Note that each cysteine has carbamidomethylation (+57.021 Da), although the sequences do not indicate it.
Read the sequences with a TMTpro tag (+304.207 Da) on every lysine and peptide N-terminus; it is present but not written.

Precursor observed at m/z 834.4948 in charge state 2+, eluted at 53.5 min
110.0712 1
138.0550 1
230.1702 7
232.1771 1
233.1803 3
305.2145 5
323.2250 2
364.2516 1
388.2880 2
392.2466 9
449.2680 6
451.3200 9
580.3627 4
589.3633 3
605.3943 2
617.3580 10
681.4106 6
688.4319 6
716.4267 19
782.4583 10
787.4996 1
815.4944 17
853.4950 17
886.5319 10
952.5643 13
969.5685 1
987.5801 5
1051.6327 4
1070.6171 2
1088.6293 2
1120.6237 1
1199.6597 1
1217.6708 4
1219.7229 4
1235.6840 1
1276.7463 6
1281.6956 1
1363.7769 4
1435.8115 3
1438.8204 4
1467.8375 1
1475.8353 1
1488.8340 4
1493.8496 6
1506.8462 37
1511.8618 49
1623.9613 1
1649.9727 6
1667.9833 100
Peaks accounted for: 451.3200 y(1) +K, 580.3627 y(2) +E, 681.4106 y(3) +T, 782.4583 y(4) +T, 853.4950 y(5) +A, 952.5643 y(6) +V, 1051.6327 y(7) +V, 1219.7229 y(9) +PA, 1276.7463 y(10) +G, 392.2466 b(1) +S, 449.2680 b(2) +G, 617.3580 b(4) +PA, 716.4267 b(5) +V, 815.4944 b(6) +V, 886.5319 b(7) +A, 987.5801 b(8) +T, 1088.6293 b(9) +T, 1217.6708 b(10) +E, 969.5685 b(8)-H2O, 1070.6171 b(9)-H2O, 1199.6597 b(10)-H2O, 364.2516 a(1), 589.3633 a(4), 688.4319 a(5), 787.4996 a(6), 1667.9833 precursor, 305.2145 whole tag
Proposed peptides:
1. SGPAVVATTEK [secure, 99%]
Modified residues: only the fixed ones
Chemical formula: C61[13C]14H128N14[15N]4O23
Precursor error: -0.0 ppm
Matched intensity: 67%
Bonds covered: 9 of 10
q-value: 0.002
Termini: one end was not made by the enzyme

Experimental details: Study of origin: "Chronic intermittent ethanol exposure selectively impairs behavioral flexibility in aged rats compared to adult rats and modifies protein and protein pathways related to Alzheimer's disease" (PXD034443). Sample from Rattus norvegicus. The sample: material: hippocampus; time: young adult (8 weeks old at start); tmt mix: ethanol gavage and water gavage rats; fraction: 2. Peptides were produced with trypsin as the protease. Measurements were performed with Q Exactive HF as the instrument.